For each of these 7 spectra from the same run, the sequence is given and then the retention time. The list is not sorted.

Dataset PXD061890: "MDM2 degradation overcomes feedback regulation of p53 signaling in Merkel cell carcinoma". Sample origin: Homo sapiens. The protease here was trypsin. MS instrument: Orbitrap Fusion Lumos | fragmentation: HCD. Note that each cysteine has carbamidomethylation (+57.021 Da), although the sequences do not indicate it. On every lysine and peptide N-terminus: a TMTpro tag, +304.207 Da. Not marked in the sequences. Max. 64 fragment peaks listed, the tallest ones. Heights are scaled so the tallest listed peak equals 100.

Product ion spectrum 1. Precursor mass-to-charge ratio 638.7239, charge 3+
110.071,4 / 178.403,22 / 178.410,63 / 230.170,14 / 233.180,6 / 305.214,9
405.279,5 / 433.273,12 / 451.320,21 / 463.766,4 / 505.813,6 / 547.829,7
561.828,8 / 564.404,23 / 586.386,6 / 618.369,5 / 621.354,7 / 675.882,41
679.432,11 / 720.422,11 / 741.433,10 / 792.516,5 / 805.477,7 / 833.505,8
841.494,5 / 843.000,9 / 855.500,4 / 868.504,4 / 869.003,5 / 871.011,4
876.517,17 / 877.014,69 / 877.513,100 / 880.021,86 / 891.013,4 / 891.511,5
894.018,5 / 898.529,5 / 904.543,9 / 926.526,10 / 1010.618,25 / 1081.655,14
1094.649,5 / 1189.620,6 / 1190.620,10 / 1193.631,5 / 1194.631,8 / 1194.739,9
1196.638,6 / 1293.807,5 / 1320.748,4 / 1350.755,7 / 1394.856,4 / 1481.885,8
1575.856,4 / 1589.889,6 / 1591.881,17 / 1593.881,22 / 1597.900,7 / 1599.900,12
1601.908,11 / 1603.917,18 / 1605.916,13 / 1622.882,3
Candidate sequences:
#1 QSKPGEDLK, 90%
Fragment assignments: 451.320 (y1), 564.404 (y2), 679.432 (y3), 1394.856 (y7), 1481.885 (y8), 433.273 (b1), 618.369 (b6++), 1350.755 (b7), 675.882 (b7++), 405.279 (a1), 305.214 (cleaved tag)
Elution time: 75.7 minutes

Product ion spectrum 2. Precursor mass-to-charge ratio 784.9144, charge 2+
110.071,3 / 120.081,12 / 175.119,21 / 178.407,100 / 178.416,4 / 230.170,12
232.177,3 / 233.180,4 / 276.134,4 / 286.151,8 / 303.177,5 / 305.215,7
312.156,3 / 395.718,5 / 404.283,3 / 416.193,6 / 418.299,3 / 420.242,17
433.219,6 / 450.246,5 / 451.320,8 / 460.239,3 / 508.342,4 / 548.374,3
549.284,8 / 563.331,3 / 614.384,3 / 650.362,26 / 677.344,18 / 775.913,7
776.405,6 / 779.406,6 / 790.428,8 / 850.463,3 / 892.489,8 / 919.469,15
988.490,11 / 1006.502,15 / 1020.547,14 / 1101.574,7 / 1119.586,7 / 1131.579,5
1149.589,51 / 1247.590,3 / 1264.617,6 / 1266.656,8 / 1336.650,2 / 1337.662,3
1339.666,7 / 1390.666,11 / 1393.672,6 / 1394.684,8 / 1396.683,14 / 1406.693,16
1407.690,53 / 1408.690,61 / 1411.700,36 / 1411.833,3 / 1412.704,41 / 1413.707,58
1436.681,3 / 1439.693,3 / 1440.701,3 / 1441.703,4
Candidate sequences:
#1 DEQLESLFQR, 99%
Fragment assignments: 175.119 (y1), 303.177 (y2), 450.246 (y3), 563.331 (y4), 650.362 (y5), 779.406 (y6), 892.489 (y7), 1020.547 (y8), 1149.589 (y9), 420.242 (b1), 549.284 (b2), 677.344 (b3), 790.428 (b4), 919.469 (b5), 1006.502 (b6), 1119.586 (b7), 1266.656 (b8), 286.151 (y2-NH3), 433.219 (y3-NH3), 1131.579 (y9-H2O), 988.490 (b6-H2O), 1101.574 (b7-H2O), 775.913 (precursor-H2O++), 776.405 (precursor-NH3++), 120.081 (immonium F), 305.215 (cleaved tag)
Elution time: 51.7 minutes

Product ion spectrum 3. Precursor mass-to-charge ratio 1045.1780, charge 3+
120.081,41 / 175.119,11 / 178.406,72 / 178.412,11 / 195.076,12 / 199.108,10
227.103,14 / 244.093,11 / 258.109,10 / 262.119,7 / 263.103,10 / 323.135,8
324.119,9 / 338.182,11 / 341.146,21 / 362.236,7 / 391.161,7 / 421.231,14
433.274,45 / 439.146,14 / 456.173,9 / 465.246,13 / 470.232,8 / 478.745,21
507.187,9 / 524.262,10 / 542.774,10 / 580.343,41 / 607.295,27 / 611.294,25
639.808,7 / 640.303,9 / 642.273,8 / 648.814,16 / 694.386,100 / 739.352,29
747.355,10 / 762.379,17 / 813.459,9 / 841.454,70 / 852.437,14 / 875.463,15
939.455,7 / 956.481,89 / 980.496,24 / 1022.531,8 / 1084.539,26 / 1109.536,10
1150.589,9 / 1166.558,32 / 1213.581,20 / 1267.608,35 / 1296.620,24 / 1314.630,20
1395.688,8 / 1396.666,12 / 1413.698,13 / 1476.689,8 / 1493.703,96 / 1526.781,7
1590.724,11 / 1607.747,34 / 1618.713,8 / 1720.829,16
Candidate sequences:
#1 GAFNFDQETVINPETGEQIQSWYR, 99%
Fragment assignments: 175.119 (y1), 338.182 (y2), 524.262 (y3), 611.294 (y4), 739.352 (y5), 852.437 (y6), 980.496 (y7), 1109.536 (y8), 1166.558 (y9), 1267.608 (y10), 1493.703 (y12), 747.355 (y12++), 1607.747 (y13), 1720.829 (y14), 362.236 (b1), 433.274 (b2), 580.343 (b3), 694.386 (b4), 841.454 (b5), 956.481 (b6), 1084.539 (b7), 1213.581 (b8), 1314.630 (b9), 1413.698 (b10), 1526.781 (b11), 1476.689 (y12-NH3), 1590.724 (y13-NH3), 939.455 (b6-NH3), 1296.620 (b9-H2O), 1395.688 (b10-H2O), 813.459 (a5), 199.108 (int. PE-CO), 227.103 (int. PE), 244.093 (int. DQ), 258.109 (int. QE), 262.119 (int. FN), 263.103 (int. FD), 323.135 (int. NPE-H2O), 341.146 (int. NPE), 391.161 (int. FDQ), 642.273 (int. PETGEQ), 120.081 (immonium F)
Elution time: 80.3 minutes

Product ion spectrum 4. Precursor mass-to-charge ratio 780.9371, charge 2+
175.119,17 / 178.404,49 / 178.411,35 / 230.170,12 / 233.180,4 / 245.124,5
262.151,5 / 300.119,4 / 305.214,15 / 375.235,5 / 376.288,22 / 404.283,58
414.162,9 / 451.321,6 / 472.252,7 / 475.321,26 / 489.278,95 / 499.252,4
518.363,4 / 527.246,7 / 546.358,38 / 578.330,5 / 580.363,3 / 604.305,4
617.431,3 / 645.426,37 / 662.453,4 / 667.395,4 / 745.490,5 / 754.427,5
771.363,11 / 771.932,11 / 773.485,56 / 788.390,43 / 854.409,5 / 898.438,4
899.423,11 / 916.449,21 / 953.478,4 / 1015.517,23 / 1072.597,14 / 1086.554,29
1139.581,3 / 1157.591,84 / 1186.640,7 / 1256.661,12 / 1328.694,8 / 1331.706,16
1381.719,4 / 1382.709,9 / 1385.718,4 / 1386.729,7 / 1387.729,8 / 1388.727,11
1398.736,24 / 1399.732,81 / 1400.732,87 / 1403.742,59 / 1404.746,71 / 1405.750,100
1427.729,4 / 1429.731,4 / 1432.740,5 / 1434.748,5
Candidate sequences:
#1 VAAVQPSDNISR, 99%
Fragment assignments: 175.119 (y1), 262.151 (y2), 375.235 (y3), 489.278 (y4), 604.305 (y5), 788.390 (y7), 916.449 (y8), 1015.517 (y9), 1086.554 (y10), 1157.591 (y11), 404.283 (b1), 475.321 (b2), 546.358 (b3), 645.426 (b4), 773.485 (b5), 1072.597 (b8), 1186.640 (b9), 245.124 (y2-NH3), 472.252 (y4-NH3), 771.363 (y7-NH3), 898.438 (y8-H2O), 899.423 (y8-NH3), 499.252 (y9-H2O++), 1139.581 (y11-H2O), 376.288 (a1), 518.363 (a3), 617.431 (a4), 745.490 (a5), 771.932 (precursor-H2O++), 300.119 (int. PSD), 414.162 (int. PSDN), 527.246 (int. PSDNI), 305.214 (cleaved tag)
Elution time: 18.2 minutes

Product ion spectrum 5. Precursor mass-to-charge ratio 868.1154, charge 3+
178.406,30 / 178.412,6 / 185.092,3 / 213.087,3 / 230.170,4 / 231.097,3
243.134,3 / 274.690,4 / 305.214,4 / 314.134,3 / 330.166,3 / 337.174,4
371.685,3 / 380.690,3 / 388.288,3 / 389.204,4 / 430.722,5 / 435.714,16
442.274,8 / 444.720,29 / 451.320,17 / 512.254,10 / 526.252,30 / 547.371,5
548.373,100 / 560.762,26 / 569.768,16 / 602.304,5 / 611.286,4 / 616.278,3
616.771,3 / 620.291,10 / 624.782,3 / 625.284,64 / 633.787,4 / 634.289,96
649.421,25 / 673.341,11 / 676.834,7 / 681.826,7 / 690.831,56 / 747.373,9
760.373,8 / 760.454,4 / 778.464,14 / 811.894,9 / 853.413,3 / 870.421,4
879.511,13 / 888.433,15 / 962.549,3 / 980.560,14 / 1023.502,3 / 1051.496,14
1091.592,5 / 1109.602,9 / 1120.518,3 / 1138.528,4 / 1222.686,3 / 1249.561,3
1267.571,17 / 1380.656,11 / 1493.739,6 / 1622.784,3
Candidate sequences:
#1 HCASQYSELLETTETPK, 99%
Fragment assignments: 451.320 (y1), 548.373 (y2), 274.690 (y2++), 649.421 (y3), 778.464 (y4), 879.511 (y5), 980.560 (y6), 1109.602 (y7), 1222.686 (y8), 442.274 (b1), 602.304 (b2), 673.341 (b3), 337.174 (b3++), 760.373 (b4), 380.690 (b4++), 888.433 (b5), 444.720 (b5++), 1051.496 (b6), 526.252 (b6++), 1138.528 (b7), 569.768 (b7++), 1267.571 (b8), 634.289 (b8++), 1380.656 (b9), 690.831 (b9++), 1493.739 (b10), 747.373 (b10++), 1622.784 (b11), 811.894 (b11++), 760.454 (y4-H2O), 962.549 (y6-H2O), 1091.592 (y7-H2O), 371.685 (b4-H2O++), 870.421 (b5-H2O), 435.714 (b5-H2O++), 1120.518 (b7-H2O), 560.762 (b7-H2O++), 1249.561 (b8-H2O), 625.284 (b8-H2O++), 681.826 (b9-H2O++), 853.413 (b12-H2O++), 1023.502 (a6), 213.087 (int. ET-H2O), 231.097 (int. ET), 243.134 (int. EL), 330.166 (int. SEL), 305.214 (cleaved tag)
Elution time: 38.3 minutes

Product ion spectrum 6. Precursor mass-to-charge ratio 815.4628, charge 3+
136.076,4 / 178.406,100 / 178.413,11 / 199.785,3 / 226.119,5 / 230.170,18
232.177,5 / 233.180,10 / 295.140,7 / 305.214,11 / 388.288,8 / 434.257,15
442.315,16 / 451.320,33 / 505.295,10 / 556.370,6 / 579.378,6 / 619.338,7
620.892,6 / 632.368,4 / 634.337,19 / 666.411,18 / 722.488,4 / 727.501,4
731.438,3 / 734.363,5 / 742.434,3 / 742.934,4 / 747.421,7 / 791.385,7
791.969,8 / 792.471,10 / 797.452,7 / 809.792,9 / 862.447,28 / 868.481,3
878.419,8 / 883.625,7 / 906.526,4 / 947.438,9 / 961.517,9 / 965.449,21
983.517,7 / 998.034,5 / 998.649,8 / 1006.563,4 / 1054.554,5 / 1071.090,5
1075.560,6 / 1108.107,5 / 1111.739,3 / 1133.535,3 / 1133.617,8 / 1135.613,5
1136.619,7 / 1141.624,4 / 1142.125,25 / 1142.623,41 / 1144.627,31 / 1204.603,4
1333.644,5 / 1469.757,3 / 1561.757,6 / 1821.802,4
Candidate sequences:
#1 EAELDVNEELDKK, 99%
Fragment assignments: 451.320 (y1), 883.625 (y2), 442.315 (y2++), 998.649 (y3), 1111.739 (y4), 556.370 (y4++), 620.892 (y5++), 742.434 (y7++), 791.969 (y8++), 434.257 (b1), 505.295 (b2), 634.337 (b3), 747.421 (b4), 862.447 (b5), 961.517 (b6), 1075.560 (b7), 1204.603 (b8), 1333.644 (b9), 1561.757 (b11), 809.792 (precursor-NH3+++), 305.214 (cleaved tag), 742.934 (y7++ 13C), 792.471 (y8++ 13C)
Elution time: 42.1 minutes

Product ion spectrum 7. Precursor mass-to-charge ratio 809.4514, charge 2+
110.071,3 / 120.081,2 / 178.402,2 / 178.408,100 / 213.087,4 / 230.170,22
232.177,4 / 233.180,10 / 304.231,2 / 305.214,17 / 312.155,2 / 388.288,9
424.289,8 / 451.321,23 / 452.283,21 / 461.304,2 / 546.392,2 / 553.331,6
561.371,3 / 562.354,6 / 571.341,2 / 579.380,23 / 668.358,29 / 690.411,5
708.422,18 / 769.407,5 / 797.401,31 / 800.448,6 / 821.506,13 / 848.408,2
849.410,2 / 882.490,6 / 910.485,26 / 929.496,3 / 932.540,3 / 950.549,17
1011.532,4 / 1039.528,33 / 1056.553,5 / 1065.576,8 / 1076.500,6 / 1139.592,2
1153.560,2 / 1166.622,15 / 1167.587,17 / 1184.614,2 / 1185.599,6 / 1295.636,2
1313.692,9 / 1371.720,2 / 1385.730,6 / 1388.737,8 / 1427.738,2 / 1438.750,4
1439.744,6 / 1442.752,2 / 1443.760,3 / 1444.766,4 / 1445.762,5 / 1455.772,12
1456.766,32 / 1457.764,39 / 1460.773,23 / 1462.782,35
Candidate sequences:
#1 FTDELEQK, 99%
Fragment assignments: 451.321 (y1), 579.380 (y2), 708.422 (y3), 821.506 (y4), 950.549 (y5), 1065.576 (y6), 1166.622 (y7), 452.283 (b1), 553.331 (b2), 668.358 (b3), 797.401 (b4), 910.485 (b5), 1039.528 (b6), 1167.587 (b7), 561.371 (y2-H2O), 562.354 (y2-NH3), 690.411 (y3-H2O), 932.540 (y5-H2O), 424.289 (a1), 769.407 (a4), 882.490 (a5), 1011.532 (a6), 1139.592 (a7), 800.448 (precursor-H2O++), 120.081 (immonium F), 305.214 (cleaved tag)
Elution time: 38.5 minutes